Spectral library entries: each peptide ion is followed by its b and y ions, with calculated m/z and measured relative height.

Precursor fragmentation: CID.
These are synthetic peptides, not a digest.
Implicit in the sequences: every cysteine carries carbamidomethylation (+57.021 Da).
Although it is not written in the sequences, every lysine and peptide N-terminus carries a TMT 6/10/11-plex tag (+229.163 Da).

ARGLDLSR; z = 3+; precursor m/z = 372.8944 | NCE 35
mz 471.782 | intensity 100 | assignment b7++; mz 490.262 | intensity 82 | assignment y4; mz 175.119 | intensity 65 | assignment y1; mz 229.158 | intensity 65 | assignment b2++; mz 428.266 | intensity 47 | assignment b6++; mz 262.151 | intensity 35 | assignment y2; mz 375.235 | intensity 35 | assignment y3; mz 314.211 | intensity 29 | assignment b4++; mz 408.738 | intensity 29 | assignment y7++; mz 257.669 | intensity 24 | assignment b3++;
mz 301.207 | intensity 24 | assignment b1; mz 245.635 | intensity 18 | assignment y4++; mz 660.367 | intensity 18 | assignment y6; mz 131.579 | intensity 12 | assignment y2++; mz 457.308 | intensity 12 | assignment b2; mz 302.177 | intensity 6 | assignment y5++; mz 603.346 | intensity 6 | assignment y5; mz 627.414 | intensity 6 | assignment b4

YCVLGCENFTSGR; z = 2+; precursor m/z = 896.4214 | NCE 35
mz 1027.426 | intensity 100 | assignment y9; mz 765.417 | intensity 82 | assignment b4; mz 1140.510 | intensity 70 | assignment y10; mz 652.333 | intensity 63 | assignment b3; mz 553.264 | intensity 59 | assignment b2; mz 681.331 | intensity 55 | assignment y6; mz 1399.609 | intensity 51 | assignment y12; mz 1111.511 | intensity 49 | assignment b7; mz 1239.579 | intensity 32 | assignment y11; mz 393.234 | intensity 29 | assignment b1;
mz 822.438 | intensity 23 | assignment b5; mz 982.469 | intensity 22 | assignment b6; mz 1372.623 | intensity 22 | assignment b9; mz 1225.554 | intensity 21 | assignment b8; mz 970.405 | intensity 17 | assignment y8; mz 1473.670 | intensity 15 | assignment b10; mz 810.374 | intensity 14 | assignment y7; mz 1617.724 | intensity 14 | assignment b12; mz 567.289 | intensity 10 | assignment y5; mz 420.220 | intensity 6 | assignment y4;
mz 319.172 | intensity 4 | assignment y3; mz 1560.702 | intensity 4 | assignment b11; mz 514.217 | intensity 2 | assignment y9++; mz 570.759 | intensity 1 | assignment y10++

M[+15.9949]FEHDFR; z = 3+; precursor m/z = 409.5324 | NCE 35
mz 287.640 | intensity 100 | assignment y4++; mz 437.214 | intensity 96 | assignment y3; mz 322.187 | intensity 80 | assignment y2; mz 574.273 | intensity 79 | assignment y4; mz 453.205 | intensity 72 | assignment b5++; mz 395.691 | intensity 67 | assignment b4++; mz 524.274 | intensity 46 | assignment b2; mz 653.317 | intensity 36 | assignment b3; mz 377.206 | intensity 20 | assignment b1; mz 526.739 | intensity 8 | assignment b6++;
mz 175.119 | intensity 6 | assignment y1; mz 425.696 | intensity 4 | assignment y6++; mz 703.316 | intensity 4 | assignment y5; mz 352.162 | intensity 3 | assignment y5++

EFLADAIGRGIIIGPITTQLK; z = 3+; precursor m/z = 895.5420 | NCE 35
mz 940.598 | intensity 100 | assignment y16++; mz 805.429 | intensity 65 | assignment b5; mz 743.435 | intensity 35 | assignment b12++; mz 1163.707 | intensity 34 | assignment y20++; mz 1086.672 | intensity 29 | assignment y8; mz 828.488 | intensity 25 | assignment b14++; mz 819.514 | intensity 22 | assignment y5; mz 877.014 | intensity 21 | assignment b15++; mz 1033.630 | intensity 21 | assignment y18++; mz 376.276 | intensity 20 | assignment y1;
mz 799.977 | intensity 19 | assignment b13++; mz 876.466 | intensity 18 | assignment b6; mz 1090.172 | intensity 18 | assignment y19++; mz 1098.633 | intensity 16 | assignment b19++; mz 933.556 | intensity 15 | assignment b16++; mz 998.112 | intensity 15 | assignment y17++; mz 1029.651 | intensity 15 | assignment y7; mz 1155.175 | intensity 15 | assignment b20++; mz 489.360 | intensity 14 | assignment y2; mz 619.365 | intensity 14 | assignment b3;
mz 686.893 | intensity 14 | assignment b11++; mz 718.466 | intensity 14 | assignment y4; mz 506.281 | intensity 13 | assignment b2; mz 989.551 | intensity 13 | assignment b7; mz 1199.756 | intensity 13 | assignment y9; mz 690.402 | intensity 12 | assignment b4; mz 984.080 | intensity 12 | assignment b17++; mz 1034.604 | intensity 11 | assignment b18++; mz 359.213 | intensity 10 | assignment b1; mz 601.840 | intensity 10 | assignment b9++;
mz 617.418 | intensity 10 | assignment y3; mz 848.538 | intensity 9 | assignment y14++; mz 600.382 | intensity 8 | assignment y9++; mz 1598.947 | intensity 8 | assignment b13; mz 630.351 | intensity 7 | assignment b10++; mz 932.598 | intensity 6 | assignment y6; mz 1485.863 | intensity 6 | assignment b12; mz 515.329 | intensity 5 | assignment y7++; mz 1312.840 | intensity 5 | assignment y10; mz 1482.946 | intensity 5 | assignment y12;
mz 543.840 | intensity 4 | assignment y8++; mz 1046.572 | intensity 4 | assignment b8; mz 1202.673 | intensity 4 | assignment b9; mz 1372.779 | intensity 4 | assignment b11; mz 1655.968 | intensity 4 | assignment b14; mz 741.977 | intensity 3 | assignment y12++; mz 905.080 | intensity 3 | assignment y15++; mz 713.466 | intensity 2 | assignment y11++; mz 1259.695 | intensity 2 | assignment b10; mz 1425.924 | intensity 1 | assignment y11;
mz 1866.105 | intensity 1 | assignment b16

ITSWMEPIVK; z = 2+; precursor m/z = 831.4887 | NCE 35
mz 685.481 | intensity 100 | assignment y4; mz 977.496 | intensity 88 | assignment b6; mz 1319.723 | intensity 34 | assignment y9; mz 945.564 | intensity 31 | assignment y6; mz 376.276 | intensity 30 | assignment y1; mz 717.413 | intensity 24 | assignment b4; mz 848.454 | intensity 24 | assignment b5; mz 1286.702 | intensity 23 | assignment b9; mz 814.524 | intensity 21 | assignment y5; mz 1131.643 | intensity 20 | assignment y7;
mz 1218.675 | intensity 19 | assignment y8; mz 343.254 | intensity 18 | assignment b1; mz 475.344 | intensity 18 | assignment y2; mz 1187.633 | intensity 17 | assignment b8; mz 531.334 | intensity 16 | assignment b3; mz 444.302 | intensity 11 | assignment b2; mz 588.428 | intensity 6 | assignment y3; mz 1074.549 | intensity 5 | assignment b7

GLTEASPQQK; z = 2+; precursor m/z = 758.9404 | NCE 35
mz 729.446 | intensity 100 | assignment y4; mz 788.435 | intensity 59 | assignment b6; mz 630.366 | intensity 56 | assignment b4; mz 701.403 | intensity 50 | assignment b5; mz 816.478 | intensity 44 | assignment y5; mz 887.515 | intensity 40 | assignment y6; mz 1117.605 | intensity 27 | assignment y8; mz 376.276 | intensity 25 | assignment y1; mz 504.334 | intensity 19 | assignment y2; mz 1016.557 | intensity 17 | assignment y7;
mz 400.276 | intensity 16 | assignment b2; mz 1141.605 | intensity 14 | assignment b9; mz 501.323 | intensity 13 | assignment b3; mz 1013.547 | intensity 12 | assignment b8; mz 287.192 | intensity 10 | assignment b1; mz 1230.689 | intensity 6 | assignment y9; mz 615.848 | intensity 5 | assignment y9++; mz 632.393 | intensity 5 | assignment y3; mz 885.488 | intensity 2 | assignment b7; mz 508.782 | intensity 1 | assignment y7++;
mz 559.306 | intensity 1 | assignment y8++

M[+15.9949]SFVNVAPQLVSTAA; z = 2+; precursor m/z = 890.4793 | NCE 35
mz 923.486 | intensity 100 | assignment b6; mz 994.523 | intensity 90 | assignment b7; mz 857.473 | intensity 76 | assignment y9; mz 786.436 | intensity 48 | assignment y8; mz 710.374 | intensity 14 | assignment b4; mz 1070.584 | intensity 10 | assignment y11; mz 1431.787 | intensity 10 | assignment b11; mz 824.417 | intensity 7 | assignment b5; mz 1332.718 | intensity 3 | assignment b10

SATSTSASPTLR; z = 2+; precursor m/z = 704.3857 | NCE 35
mz 922.468 | intensity 100 | assignment b8; mz 1020.532 | intensity 52 | assignment y10; mz 835.436 | intensity 47 | assignment b7; mz 919.484 | intensity 40 | assignment y9; mz 1091.569 | intensity 39 | assignment y11; mz 832.452 | intensity 25 | assignment y8; mz 317.202 | intensity 23 | assignment b1; mz 486.303 | intensity 23 | assignment y4; mz 731.405 | intensity 23 | assignment y7; mz 764.399 | intensity 23 | assignment b6;
mz 388.239 | intensity 22 | assignment b2; mz 489.287 | intensity 20 | assignment b3; mz 677.367 | intensity 20 | assignment b5; mz 1233.652 | intensity 18 | assignment b11; mz 576.319 | intensity 17 | assignment b4; mz 1120.568 | intensity 17 | assignment b10; mz 573.336 | intensity 14 | assignment y5; mz 644.373 | intensity 14 | assignment y6; mz 288.203 | intensity 3 | assignment y2; mz 389.251 | intensity 2 | assignment y3;
mz 1019.521 | intensity 1 | assignment b9

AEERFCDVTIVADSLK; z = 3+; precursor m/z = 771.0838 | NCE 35
mz 576.392 | intensity 100 | assignment y3; mz 868.430 | intensity 56 | assignment b13++; mz 725.864 | intensity 53 | assignment b10++; mz 691.419 | intensity 52 | assignment y4; mz 762.456 | intensity 39 | assignment y5; mz 861.524 | intensity 39 | assignment y6; mz 376.276 | intensity 33 | assignment y1; mz 1174.724 | intensity 30 | assignment y9; mz 775.398 | intensity 29 | assignment b11++; mz 810.916 | intensity 27 | assignment b12++;
mz 911.946 | intensity 27 | assignment b14++; mz 489.360 | intensity 18 | assignment y2; mz 862.462 | intensity 18 | assignment b5; mz 430.250 | intensity 15 | assignment b2; mz 968.488 | intensity 15 | assignment b15++; mz 618.798 | intensity 11 | assignment b8++; mz 941.501 | intensity 11 | assignment y14++; mz 876.979 | intensity 9 | assignment y13++; mz 974.608 | intensity 9 | assignment y7; mz 1075.656 | intensity 9 | assignment y8;
mz 358.200 | intensity 5 | assignment b4++; mz 559.292 | intensity 5 | assignment b3; mz 1137.520 | intensity 5 | assignment b7; mz 1337.636 | intensity 5 | assignment b9; mz 1450.720 | intensity 5 | assignment b10; mz 301.207 | intensity 3 | assignment b1; mz 431.735 | intensity 3 | assignment b5++; mz 1006.022 | intensity 3 | assignment y15++; mz 1236.588 | intensity 3 | assignment b8; mz 715.394 | intensity 2 | assignment b4;
mz 1289.751 | intensity 2 | assignment y10; mz 1549.788 | intensity 2 | assignment b11

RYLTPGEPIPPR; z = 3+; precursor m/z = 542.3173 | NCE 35
mz 579.361 | intensity 100 | assignment y5; mz 523.795 | intensity 97 | assignment b7++; mz 628.864 | intensity 51 | assignment b9++; mz 572.322 | intensity 41 | assignment b8++; mz 369.224 | intensity 37 | assignment y3; mz 862.478 | intensity 16 | assignment y8; mz 459.274 | intensity 12 | assignment b6++; mz 1046.583 | intensity 12 | assignment b7; mz 382.237 | intensity 10 | assignment b4++; mz 763.466 | intensity 9 | assignment b4;
mz 765.425 | intensity 9 | assignment y7; mz 431.743 | intensity 8 | assignment y8++; mz 482.309 | intensity 7 | assignment y4; mz 175.119 | intensity 6 | assignment y1; mz 677.390 | intensity 6 | assignment b10++; mz 290.184 | intensity 5 | assignment y5++; mz 725.916 | intensity 5 | assignment b11++; mz 620.340 | intensity 4 | assignment y11++; mz 708.404 | intensity 4 | assignment y6; mz 272.172 | intensity 3 | assignment y2;
mz 331.713 | intensity 3 | assignment b3++; mz 193.639 | intensity 2 | assignment b1++; mz 275.171 | intensity 2 | assignment b2++; mz 386.271 | intensity 2 | assignment b1; mz 430.763 | intensity 2 | assignment b5++; mz 662.419 | intensity 2 | assignment b3; mz 917.541 | intensity 2 | assignment b6; mz 185.116 | intensity 1 | assignment y3++; mz 963.526 | intensity 1 | assignment y9; mz 1256.720 | intensity 1 | assignment b9

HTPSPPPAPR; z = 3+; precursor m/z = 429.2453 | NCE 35
mz 317.687 | intensity 100 | assignment y6++; mz 652.362 | intensity 25 | assignment b4; mz 537.314 | intensity 20 | assignment y5; mz 634.367 | intensity 17 | assignment y6; mz 440.262 | intensity 12 | assignment y4; mz 326.684 | intensity 10 | assignment b4++; mz 409.730 | intensity 10 | assignment y8++; mz 468.277 | intensity 10 | assignment b2; mz 269.161 | intensity 8 | assignment y5++; mz 375.211 | intensity 6 | assignment b5++;
mz 367.229 | intensity 4 | assignment b1; mz 175.119 | intensity 2 | assignment y1; mz 220.634 | intensity 2 | assignment y4++; mz 361.203 | intensity 2 | assignment y7++; mz 460.253 | intensity 2 | assignment y9++; mz 556.309 | intensity 2 | assignment b9++; mz 565.330 | intensity 2 | assignment b3; mz 234.642 | intensity 1 | assignment b2++; mz 343.209 | intensity 1 | assignment y3; mz 507.782 | intensity 1 | assignment b8++;
mz 721.399 | intensity 1 | assignment y7

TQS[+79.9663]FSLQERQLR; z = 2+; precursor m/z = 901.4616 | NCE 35
mz 572.363 | intensity 100 | assignment y4; mz 829.464 | intensity 72 | assignment y6; mz 1176.648 | intensity 58 | assignment y9; mz 1230.561 | intensity 56 | assignment b8; mz 1029.580 | intensity 35 | assignment y8; mz 416.262 | intensity 34 | assignment y3; mz 459.276 | intensity 32 | assignment b2; mz 814.406 | intensity 31 | assignment b11++; mz 942.548 | intensity 31 | assignment y7; mz 1627.804 | intensity 25 | assignment b11;
mz 693.834 | intensity 23 | assignment b9++; mz 757.864 | intensity 23 | assignment b10++; mz 701.405 | intensity 21 | assignment y5; mz 1101.518 | intensity 17 | assignment b7; mz 1343.647 | intensity 17 | assignment y10; mz 973.459 | intensity 13 | assignment b6; mz 331.218 | intensity 11 | assignment b1; mz 1514.720 | intensity 9 | assignment b10; mz 1386.662 | intensity 7 | assignment b9; mz 672.327 | intensity 6 | assignment y10++;
mz 288.203 | intensity 5 | assignment y2; mz 415.236 | intensity 5 | assignment y6++; mz 736.356 | intensity 5 | assignment y11++; mz 515.294 | intensity 4 | assignment y8++; mz 588.828 | intensity 4 | assignment y9++; mz 626.275 | intensity 4 | assignment b3; mz 1471.705 | intensity 4 | assignment y11

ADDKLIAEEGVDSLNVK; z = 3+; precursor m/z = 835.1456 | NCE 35
mz 750.919 | intensity 100 | assignment b10++; mz 857.967 | intensity 96 | assignment b12++; mz 789.503 | intensity 92 | assignment y5; mz 722.408 | intensity 67 | assignment b9++; mz 904.530 | intensity 64 | assignment y6; mz 589.387 | intensity 63 | assignment y3; mz 1015.046 | intensity 61 | assignment b15++; mz 531.261 | intensity 59 | assignment b3; mz 657.887 | intensity 55 | assignment b8++; mz 557.847 | intensity 54 | assignment b6++;
mz 800.453 | intensity 51 | assignment b11++; mz 1064.581 | intensity 49 | assignment b16++; mz 376.276 | intensity 46 | assignment y1; mz 1060.620 | intensity 41 | assignment y8; mz 958.025 | intensity 39 | assignment b14++; mz 1044.601 | intensity 36 | assignment y15++; mz 593.366 | intensity 34 | assignment b7++; mz 987.088 | intensity 34 | assignment y14++; mz 901.483 | intensity 30 | assignment b13++; mz 416.234 | intensity 28 | assignment b2;
mz 501.305 | intensity 28 | assignment b5++; mz 475.344 | intensity 26 | assignment y2; mz 702.471 | intensity 26 | assignment y4; mz 1189.663 | intensity 18 | assignment y9; mz 1389.742 | intensity 17 | assignment y11; mz 1003.599 | intensity 14 | assignment y7; mz 502.303 | intensity 12 | assignment y7++; mz 751.917 | intensity 12 | assignment y12++; mz 444.763 | intensity 11 | assignment b4++; mz 1185.724 | intensity 11 | assignment b7;
mz 1318.705 | intensity 11 | assignment y10; mz 1114.687 | intensity 9 | assignment b6; mz 1001.603 | intensity 8 | assignment b5; mz 808.459 | intensity 7 | assignment y13++; mz 888.519 | intensity 7 | assignment b4; mz 1102.115 | intensity 5 | assignment y16++; mz 1314.767 | intensity 5 | assignment b8; mz 1502.826 | intensity 5 | assignment y12; mz 301.207 | intensity 4 | assignment b1; mz 1443.810 | intensity 4 | assignment b9;
mz 1500.831 | intensity 3 | assignment b10; mz 1615.910 | intensity 3 | assignment y13; mz 1714.926 | intensity 3 | assignment b12; mz 595.335 | intensity 1 | assignment y9++; mz 1599.899 | intensity 1 | assignment b11

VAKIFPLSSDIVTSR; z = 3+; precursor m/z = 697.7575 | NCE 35
mz 509.347 | intensity 100 | assignment b5++; mz 758.961 | intensity 51 | assignment b10++; mz 1074.579 | intensity 50 | assignment y10; mz 435.812 | intensity 46 | assignment b4++; mz 575.351 | intensity 38 | assignment y5; mz 882.017 | intensity 22 | assignment y14++; mz 379.270 | intensity 21 | assignment b3++; mz 614.415 | intensity 17 | assignment b7++; mz 815.503 | intensity 15 | assignment b11++; mz 864.442 | intensity 14 | assignment y8;
mz 657.931 | intensity 10 | assignment b8++; mz 865.037 | intensity 10 | assignment b12++; mz 1221.647 | intensity 10 | assignment y11; mz 1017.686 | intensity 6 | assignment b5; mz 777.410 | intensity 5 | assignment y7; mz 846.498 | intensity 5 | assignment y13++; mz 329.239 | intensity 4 | assignment b1; mz 557.873 | intensity 4 | assignment b6++; mz 977.526 | intensity 4 | assignment y9; mz 400.276 | intensity 3 | assignment b2;
mz 537.793 | intensity 3 | assignment y10++; mz 611.327 | intensity 3 | assignment y11++; mz 870.618 | intensity 3 | assignment b4; mz 959.077 | intensity 3 | assignment b14++; mz 345.693 | intensity 2 | assignment y6++; mz 363.199 | intensity 2 | assignment y3; mz 462.267 | intensity 2 | assignment y4; mz 690.378 | intensity 2 | assignment y6; mz 757.534 | intensity 2 | assignment b3; mz 915.561 | intensity 2 | assignment b13++;
mz 1334.731 | intensity 2 | assignment y12; mz 667.869 | intensity 1 | assignment y12++